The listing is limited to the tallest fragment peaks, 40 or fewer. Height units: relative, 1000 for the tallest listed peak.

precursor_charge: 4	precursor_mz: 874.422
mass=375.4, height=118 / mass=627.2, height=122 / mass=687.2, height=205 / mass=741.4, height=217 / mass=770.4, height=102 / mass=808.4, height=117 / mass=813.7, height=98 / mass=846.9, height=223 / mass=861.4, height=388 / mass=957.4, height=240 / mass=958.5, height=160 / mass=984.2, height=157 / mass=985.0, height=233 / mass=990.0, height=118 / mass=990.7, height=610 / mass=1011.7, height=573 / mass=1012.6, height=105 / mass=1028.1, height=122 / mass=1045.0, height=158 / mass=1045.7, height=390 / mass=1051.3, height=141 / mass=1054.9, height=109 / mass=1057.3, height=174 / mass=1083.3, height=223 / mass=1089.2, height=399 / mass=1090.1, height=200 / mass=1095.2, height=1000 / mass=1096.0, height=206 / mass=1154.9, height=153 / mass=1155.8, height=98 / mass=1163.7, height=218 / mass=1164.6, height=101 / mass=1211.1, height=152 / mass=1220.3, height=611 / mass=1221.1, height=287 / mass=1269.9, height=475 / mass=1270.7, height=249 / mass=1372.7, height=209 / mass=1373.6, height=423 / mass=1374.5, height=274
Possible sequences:
- IVNSISDAINHIETYGSGHTESIVSENYTSTR, probability 0.90
Mods: none | Molecular formula: C148H232N42O56 | Monoisotopic mass: 3493.6597 Da | Matched intensity: 40% | Backbone bonds with an ion: 8 of 31
Fragment matches:
mass=375.4, height=118 unknown / mass=627.2, height=122 y5 / mass=687.2, height=205 unknown / mass=741.4, height=217 y6 / mass=770.4, height=102 unknown / mass=808.4, height=117 unknown / mass=813.7, height=98 unknown / mass=846.9, height=223 b24+++ / mass=861.4, height=388 y23+++ / mass=957.4, height=240 y8 / mass=958.5, height=160 y8 isotope / mass=984.2, height=157 unknown / mass=985.0, height=233 unknown / mass=990.0, height=118 unknown / mass=990.7, height=610 unknown / mass=1011.7, height=573 unknown / mass=1012.6, height=105 unknown / mass=1028.1, height=122 y28+++ / mass=1045.0, height=158 y19++ or b29+++ / mass=1045.7, height=390 unknown / mass=1051.3, height=141 unknown / mass=1054.9, height=109 unknown / mass=1057.3, height=174 unknown / mass=1083.3, height=223 unknown / mass=1089.2, height=399 unknown / mass=1090.1, height=200 unknown / mass=1095.2, height=1000 y30+++ / mass=1096.0, height=206 unknown / mass=1154.9, height=153 unknown / mass=1155.8, height=98 unknown / mass=1163.7, height=218 b22++ / mass=1164.6, height=101 unknown / mass=1211.1, height=152 b23-H2O++ / mass=1220.3, height=611 b23++ / mass=1221.1, height=287 unknown / mass=1269.9, height=475 b24++ / mass=1270.7, height=249 unknown / mass=1372.7, height=209 unknown / mass=1373.6, height=423 unknown / mass=1374.5, height=274 unknown

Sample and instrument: The study's record names Bathymodiolus thermophilus and Bathymodiolus azoricus. Sample details: material: gill tissue. The proteins underwent trypsin digestion. Fragment m/z values are accurate only to about 0.5.